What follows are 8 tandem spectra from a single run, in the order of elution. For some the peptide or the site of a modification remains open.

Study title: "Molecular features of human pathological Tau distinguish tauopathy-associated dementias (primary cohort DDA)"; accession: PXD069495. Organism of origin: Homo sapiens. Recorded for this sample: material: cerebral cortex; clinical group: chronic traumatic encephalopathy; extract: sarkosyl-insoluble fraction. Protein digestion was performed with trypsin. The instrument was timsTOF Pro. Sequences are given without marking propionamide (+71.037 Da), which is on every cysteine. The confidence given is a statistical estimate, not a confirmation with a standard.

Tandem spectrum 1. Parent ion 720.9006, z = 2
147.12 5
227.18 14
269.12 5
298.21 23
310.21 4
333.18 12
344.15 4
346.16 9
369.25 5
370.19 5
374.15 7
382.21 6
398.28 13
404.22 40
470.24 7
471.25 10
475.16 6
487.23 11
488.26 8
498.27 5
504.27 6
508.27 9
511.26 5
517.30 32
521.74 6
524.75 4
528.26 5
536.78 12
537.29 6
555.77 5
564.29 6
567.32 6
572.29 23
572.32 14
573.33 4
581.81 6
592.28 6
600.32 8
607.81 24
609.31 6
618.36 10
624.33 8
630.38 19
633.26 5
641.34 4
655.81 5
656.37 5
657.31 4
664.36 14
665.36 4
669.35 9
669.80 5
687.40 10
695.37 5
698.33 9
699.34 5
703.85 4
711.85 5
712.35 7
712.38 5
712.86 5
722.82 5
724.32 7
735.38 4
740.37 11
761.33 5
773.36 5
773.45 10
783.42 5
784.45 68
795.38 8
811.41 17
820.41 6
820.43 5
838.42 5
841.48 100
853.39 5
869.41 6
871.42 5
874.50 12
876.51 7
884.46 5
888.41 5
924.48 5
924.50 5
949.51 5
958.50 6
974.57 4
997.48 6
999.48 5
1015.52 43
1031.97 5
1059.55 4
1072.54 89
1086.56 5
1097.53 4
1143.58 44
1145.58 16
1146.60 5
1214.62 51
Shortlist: {"LLAAGCGPGLLADAK": "99%"}
Matched intensity: 60%
Fragment ions:
m/z 333.18: y3
m/z 404.22: y4
m/z 517.30: y5
m/z 630.38: y6
m/z 687.40: y7
m/z 784.45: y8
m/z 841.48: y9
m/z 1015.52: y10
m/z 508.27: y10^2
m/z 1072.54: y11
m/z 536.78: y11^2
m/z 1143.58: y12
m/z 572.29: y12^2
m/z 1214.62: y13
m/z 607.81: y13^2
m/z 664.36: y14^2
m/z 227.18: b2
m/z 298.21: b3
m/z 369.25: b4
m/z 600.32: b6
m/z 811.41: b9
m/z 924.50: b10
m/z 528.26: y11-NH3^2
m/z 783.42: a9
m/z 712.38: precursor-NH3^2
m/z 567.32: int(PGLLAD)

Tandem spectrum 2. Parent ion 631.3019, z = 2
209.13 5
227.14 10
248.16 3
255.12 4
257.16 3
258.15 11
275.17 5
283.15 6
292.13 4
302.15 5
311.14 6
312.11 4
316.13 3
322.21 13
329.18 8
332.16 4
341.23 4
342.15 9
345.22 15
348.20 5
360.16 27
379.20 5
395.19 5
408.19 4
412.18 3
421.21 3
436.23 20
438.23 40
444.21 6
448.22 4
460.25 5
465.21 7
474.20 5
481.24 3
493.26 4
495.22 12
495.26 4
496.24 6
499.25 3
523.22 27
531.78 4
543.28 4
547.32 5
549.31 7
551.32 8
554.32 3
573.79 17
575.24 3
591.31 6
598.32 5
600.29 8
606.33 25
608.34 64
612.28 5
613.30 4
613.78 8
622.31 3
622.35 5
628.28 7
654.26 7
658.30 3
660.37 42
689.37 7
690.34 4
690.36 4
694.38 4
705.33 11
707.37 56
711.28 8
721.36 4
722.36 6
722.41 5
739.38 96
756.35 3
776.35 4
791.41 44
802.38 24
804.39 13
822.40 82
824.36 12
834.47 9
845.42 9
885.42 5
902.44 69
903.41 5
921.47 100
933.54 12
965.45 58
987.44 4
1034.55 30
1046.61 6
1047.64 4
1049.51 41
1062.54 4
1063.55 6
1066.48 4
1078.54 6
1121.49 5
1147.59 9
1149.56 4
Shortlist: {"DPFYMGLYQK": "99%"}
Matched intensity: 37%
Fragment ions:
m/z 275.17: y2
m/z 438.23: y3
m/z 551.32: y4
m/z 608.34: y5
m/z 739.38: y6
m/z 902.44: y7
m/z 1049.51: y8
m/z 573.79: y9^2
m/z 360.16: b3
m/z 523.22: b4
m/z 654.26: b5
m/z 711.28: b6
m/z 824.36: b7
m/z 987.44: b8
m/z 257.16: y2-H2O
m/z 258.15: y2-NH3
m/z 421.21: y3-NH3
m/z 591.31: y5-NH3
m/z 722.36: y6-NH3
m/z 885.42: y7-NH3
m/z 342.15: b3-H2O
m/z 332.16: a3
m/z 495.22: a4
m/z 302.15: int(MGL)
m/z 408.19: int(PFY)
m/z 465.21: int(YMGL)

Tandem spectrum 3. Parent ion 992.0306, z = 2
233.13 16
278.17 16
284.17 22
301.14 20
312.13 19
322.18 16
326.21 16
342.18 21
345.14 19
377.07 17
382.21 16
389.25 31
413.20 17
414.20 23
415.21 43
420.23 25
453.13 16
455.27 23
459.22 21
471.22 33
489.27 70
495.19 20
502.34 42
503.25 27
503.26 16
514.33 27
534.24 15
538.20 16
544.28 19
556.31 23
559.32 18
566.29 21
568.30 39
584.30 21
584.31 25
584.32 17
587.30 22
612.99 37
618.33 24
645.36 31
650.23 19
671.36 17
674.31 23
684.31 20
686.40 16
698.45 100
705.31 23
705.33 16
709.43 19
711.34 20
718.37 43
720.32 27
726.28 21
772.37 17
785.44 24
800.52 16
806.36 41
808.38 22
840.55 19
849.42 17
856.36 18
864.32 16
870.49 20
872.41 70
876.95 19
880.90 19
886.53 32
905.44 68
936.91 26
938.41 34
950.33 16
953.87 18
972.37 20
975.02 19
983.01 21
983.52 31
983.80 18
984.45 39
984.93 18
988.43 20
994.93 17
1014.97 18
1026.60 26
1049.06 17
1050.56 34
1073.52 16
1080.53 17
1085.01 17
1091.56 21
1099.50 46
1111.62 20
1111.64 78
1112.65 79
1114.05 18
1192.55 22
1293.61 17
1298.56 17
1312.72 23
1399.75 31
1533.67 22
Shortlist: {"DGAGLGLSGGSPGASTPVLLTR": "90%"}
Matched intensity: 27%
Fragment ions:
m/z 389.25: y3
m/z 502.34: y4
m/z 698.45: y6
m/z 886.53: y8
m/z 1111.64: y11
m/z 1312.72: y14
m/z 1399.75: y15
m/z 785.44: y17^2
m/z 870.49: y19^2
m/z 414.20: b5
m/z 471.22: b6
m/z 584.31: b7
m/z 872.41: b11
m/z 566.29: b7-H2O
m/z 556.31: a7
m/z 983.01: precursor-H2O^2
m/z 983.52: precursor-NH3^2
m/z 1112.65: y11 iso1

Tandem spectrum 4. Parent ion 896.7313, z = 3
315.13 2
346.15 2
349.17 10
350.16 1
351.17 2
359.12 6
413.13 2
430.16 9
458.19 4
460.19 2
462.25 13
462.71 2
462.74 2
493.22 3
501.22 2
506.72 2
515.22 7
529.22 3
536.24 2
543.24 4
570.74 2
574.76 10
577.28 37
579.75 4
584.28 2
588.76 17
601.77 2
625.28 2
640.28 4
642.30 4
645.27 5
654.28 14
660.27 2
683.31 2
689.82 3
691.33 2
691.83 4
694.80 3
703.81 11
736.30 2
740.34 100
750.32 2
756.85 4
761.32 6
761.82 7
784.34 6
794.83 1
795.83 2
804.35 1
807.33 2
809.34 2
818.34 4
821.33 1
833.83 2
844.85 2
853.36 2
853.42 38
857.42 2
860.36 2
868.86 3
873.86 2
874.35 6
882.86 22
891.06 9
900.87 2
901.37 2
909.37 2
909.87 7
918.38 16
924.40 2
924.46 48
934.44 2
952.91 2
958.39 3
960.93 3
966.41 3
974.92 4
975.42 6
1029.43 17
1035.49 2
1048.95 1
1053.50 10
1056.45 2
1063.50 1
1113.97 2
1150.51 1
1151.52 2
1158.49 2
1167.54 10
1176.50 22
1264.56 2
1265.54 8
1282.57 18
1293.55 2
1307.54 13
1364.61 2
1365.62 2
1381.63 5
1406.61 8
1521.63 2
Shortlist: {"TTSVSKM(+15.99)ERMDSSLPEEEEDEDK": "50%", "TTSVSKMERM(+15.99)DSSLPEEEEDEDK": "10%"}
Fragment ions for the first candidate:
m/z 660.27: y11^2
m/z 1406.61: y12
m/z 703.81: y12^2
m/z 1521.63: y13
m/z 761.32: y13^2
m/z 1167.54: b10
m/z 584.28: b10^2
m/z 1282.57: b11
m/z 694.80: y12-H2O^2
m/z 1150.51: b10-NH3
m/z 1264.56: b11-H2O
m/z 1265.54: b11-NH3
m/z 891.06: precursor-NH3^3
m/z 761.82: y13^2 iso1
m/z 1151.52: b10-NH3 iso1

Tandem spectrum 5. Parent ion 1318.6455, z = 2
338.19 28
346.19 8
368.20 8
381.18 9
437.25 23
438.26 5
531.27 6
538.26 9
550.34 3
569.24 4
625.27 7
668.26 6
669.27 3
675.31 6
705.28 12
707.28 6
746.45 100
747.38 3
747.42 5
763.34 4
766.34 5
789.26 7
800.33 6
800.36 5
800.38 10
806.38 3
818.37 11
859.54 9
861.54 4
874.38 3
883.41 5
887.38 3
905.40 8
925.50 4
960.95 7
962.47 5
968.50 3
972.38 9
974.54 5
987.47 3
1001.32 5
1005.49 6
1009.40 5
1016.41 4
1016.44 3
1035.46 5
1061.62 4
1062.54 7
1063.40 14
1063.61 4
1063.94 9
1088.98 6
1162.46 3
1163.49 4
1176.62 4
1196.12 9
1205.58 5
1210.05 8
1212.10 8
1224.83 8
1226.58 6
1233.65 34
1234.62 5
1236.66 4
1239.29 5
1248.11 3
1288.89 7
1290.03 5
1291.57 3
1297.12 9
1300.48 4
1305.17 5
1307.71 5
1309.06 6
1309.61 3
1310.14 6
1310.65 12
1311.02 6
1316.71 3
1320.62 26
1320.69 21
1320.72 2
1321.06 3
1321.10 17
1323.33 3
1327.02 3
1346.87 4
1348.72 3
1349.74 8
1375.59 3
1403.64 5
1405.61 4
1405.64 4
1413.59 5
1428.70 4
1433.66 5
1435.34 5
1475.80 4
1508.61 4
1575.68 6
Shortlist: {"AAASMGDTLSEQQLGDSDIPVIVYR": "99%"}
Matched intensity: 37%
Fragment ions:
m/z 338.19: y2
m/z 437.25: y3
m/z 550.34: y4
m/z 746.45: y6
m/z 859.54: y7
m/z 1061.62: y9
m/z 1176.62: y10
m/z 1233.65: y11
m/z 1212.10: y22^2
m/z 705.28: b8
m/z 818.37: b9
m/z 905.40: b10
m/z 1403.64: b14
m/z 1575.68: b16
m/z 800.36: b9-H2O
m/z 887.38: b10-H2O
m/z 1016.44: b11-H2O
m/z 1310.14: precursor-NH3^2
m/z 1310.65: precursor-NH3^2 iso1

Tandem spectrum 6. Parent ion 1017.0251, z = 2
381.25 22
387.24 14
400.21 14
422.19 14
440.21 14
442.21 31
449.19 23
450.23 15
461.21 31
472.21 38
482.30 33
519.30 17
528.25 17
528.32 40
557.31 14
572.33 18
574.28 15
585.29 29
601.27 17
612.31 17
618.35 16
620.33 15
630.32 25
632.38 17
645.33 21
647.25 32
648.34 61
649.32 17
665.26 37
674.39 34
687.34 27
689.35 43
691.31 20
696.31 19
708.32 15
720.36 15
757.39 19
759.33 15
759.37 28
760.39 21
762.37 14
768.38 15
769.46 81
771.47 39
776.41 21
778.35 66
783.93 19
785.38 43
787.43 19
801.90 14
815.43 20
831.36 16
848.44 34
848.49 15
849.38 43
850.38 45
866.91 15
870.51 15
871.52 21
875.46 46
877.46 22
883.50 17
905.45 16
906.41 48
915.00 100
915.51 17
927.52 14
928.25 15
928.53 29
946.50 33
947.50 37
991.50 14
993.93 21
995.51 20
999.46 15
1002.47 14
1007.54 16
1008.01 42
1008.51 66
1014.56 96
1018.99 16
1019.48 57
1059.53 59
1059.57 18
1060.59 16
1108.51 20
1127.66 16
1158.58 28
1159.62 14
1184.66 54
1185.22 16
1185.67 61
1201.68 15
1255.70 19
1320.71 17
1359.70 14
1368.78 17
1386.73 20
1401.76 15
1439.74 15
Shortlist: {"GM(+15.99)PFSELAGLSGTPEGLVVR": "99%"}
Matched intensity: 37%
Fragment ions:
m/z 769.46: y7
m/z 870.51: y8
m/z 927.52: y9
m/z 1014.56: y10
m/z 1127.66: y11
m/z 1184.66: y12
m/z 1255.70: y13
m/z 1368.78: y14
m/z 915.00: y18^2
m/z 449.19: b4
m/z 665.26: b6
m/z 778.35: b7
m/z 849.38: b8
m/z 906.41: b9
m/z 1019.48: b10
m/z 783.93: y16-H2O^2
m/z 647.25: b6-H2O
m/z 785.38: b8-CH4SO
m/z 831.36: b8-H2O
m/z 1008.01: precursor-H2O^2
m/z 1008.51: precursor-NH3^2
m/z 461.21: int(PFSE)
m/z 1185.67: y12 iso1
Another precursor seems to contribute: TSDPALCTLIVSAAADSAVR, 2+, precursor 1016.52. Ions: b6 585.29, b7 759.33, y8 760.39, y10 946.50

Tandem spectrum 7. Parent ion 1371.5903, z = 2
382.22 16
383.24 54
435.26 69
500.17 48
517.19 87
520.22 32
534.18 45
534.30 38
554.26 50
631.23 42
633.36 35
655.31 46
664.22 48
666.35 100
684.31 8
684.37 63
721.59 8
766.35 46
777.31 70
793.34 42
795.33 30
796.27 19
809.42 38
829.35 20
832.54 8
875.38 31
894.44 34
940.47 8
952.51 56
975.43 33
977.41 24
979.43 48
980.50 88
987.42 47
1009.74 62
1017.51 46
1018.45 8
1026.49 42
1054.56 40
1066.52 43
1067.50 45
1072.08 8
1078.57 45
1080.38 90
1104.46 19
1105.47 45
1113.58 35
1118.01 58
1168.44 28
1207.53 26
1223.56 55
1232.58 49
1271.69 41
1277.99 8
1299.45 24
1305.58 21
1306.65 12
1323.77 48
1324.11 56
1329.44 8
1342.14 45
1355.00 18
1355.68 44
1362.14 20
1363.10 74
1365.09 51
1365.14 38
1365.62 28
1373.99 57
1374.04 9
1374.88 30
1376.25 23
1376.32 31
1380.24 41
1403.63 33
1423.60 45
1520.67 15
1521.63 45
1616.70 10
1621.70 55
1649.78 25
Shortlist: {"QSDGEYLVSGWSETVEFCTGDYAK": "90%"}
Matched intensity: 16%
Fragment ions:
m/z 975.43: y8
m/z 1104.46: y9
m/z 1520.67: y13
m/z 517.19: b5
m/z 793.34: b7
m/z 979.43: b9
m/z 500.17: b5-NH3
m/z 875.38: b8-NH3
m/z 1018.45: b10-H2O
m/z 1521.63: b14-H2O
m/z 1621.70: b15-NH3
m/z 1363.10: precursor-NH3^2

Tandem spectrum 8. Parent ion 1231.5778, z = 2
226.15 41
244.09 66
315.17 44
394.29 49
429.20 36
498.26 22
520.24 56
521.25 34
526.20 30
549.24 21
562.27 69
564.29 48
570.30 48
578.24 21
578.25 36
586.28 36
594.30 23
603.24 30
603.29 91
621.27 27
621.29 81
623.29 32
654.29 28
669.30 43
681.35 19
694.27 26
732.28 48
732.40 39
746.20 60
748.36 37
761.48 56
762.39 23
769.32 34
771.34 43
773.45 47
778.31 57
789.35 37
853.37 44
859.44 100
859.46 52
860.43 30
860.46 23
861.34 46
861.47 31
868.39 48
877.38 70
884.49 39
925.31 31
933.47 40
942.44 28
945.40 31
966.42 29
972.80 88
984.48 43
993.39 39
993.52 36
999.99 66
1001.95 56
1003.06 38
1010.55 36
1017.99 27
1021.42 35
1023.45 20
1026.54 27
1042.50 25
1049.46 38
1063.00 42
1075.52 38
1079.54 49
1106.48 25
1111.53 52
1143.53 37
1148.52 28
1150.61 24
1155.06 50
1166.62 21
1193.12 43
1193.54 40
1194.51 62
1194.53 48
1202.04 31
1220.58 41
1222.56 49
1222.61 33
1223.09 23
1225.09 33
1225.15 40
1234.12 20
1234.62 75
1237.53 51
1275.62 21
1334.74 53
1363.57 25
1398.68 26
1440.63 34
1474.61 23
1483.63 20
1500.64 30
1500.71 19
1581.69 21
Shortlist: {"DSFIGTPYWMAPEVVMCETSK": "90%"}
Matched intensity: 11%
Fragment ions:
m/z 769.32: y6
m/z 868.39: y7
m/z 1193.54: y10
m/z 1581.69: y13
m/z 520.24: b5
m/z 621.29: b6
m/z 603.29: b6-H2O
m/z 1049.46: b9-H2O
m/z 1222.56: precursor-H2O^2